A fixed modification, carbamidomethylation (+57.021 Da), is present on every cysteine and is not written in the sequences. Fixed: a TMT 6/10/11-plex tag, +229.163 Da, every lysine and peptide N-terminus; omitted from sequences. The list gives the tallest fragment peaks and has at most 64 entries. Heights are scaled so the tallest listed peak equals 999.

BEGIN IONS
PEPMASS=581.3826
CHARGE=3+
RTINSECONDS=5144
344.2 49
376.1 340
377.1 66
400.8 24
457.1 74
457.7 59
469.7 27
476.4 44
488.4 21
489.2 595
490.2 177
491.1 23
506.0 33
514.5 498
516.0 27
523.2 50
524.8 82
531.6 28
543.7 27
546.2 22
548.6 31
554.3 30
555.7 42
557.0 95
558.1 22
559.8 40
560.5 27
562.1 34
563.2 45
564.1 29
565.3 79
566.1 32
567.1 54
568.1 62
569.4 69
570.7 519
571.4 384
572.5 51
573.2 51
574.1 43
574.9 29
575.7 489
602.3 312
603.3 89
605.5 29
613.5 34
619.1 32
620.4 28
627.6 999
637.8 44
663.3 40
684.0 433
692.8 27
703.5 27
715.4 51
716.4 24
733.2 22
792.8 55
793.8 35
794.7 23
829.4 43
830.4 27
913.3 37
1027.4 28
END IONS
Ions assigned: 376.1 = y1; 377.1 = y1 isotope; 489.2 = y2; 490.2 = y2 isotope; 514.5 = b7^2+; 570.7 = b8^2+; 602.3 = y3; 603.3 = y3 isotope; 627.6 = b9^2+; 684.0 = b10^2+; 715.4 = y4; 716.4 = y4 isotope; 829.4 = y5; 830.4 = y5 isotope
Interpretation: RATEILNLLLK, probability 99%
Modifications: only the fixed ones; Elemental formula: C74[13C]8H146N18[15N]2O20; Share of listed intensity explained: 60%; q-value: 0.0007; Precursor neutral mass: 1741.126 Da; Residues the ladder does not order: R1-L6

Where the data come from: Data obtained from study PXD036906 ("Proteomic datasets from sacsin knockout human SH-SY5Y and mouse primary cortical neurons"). The sample material stems from Mus musculus. Protease for the digest: trypsin. Peptides were fragmented with CID. Fragment tolerance: 0.5 m/z.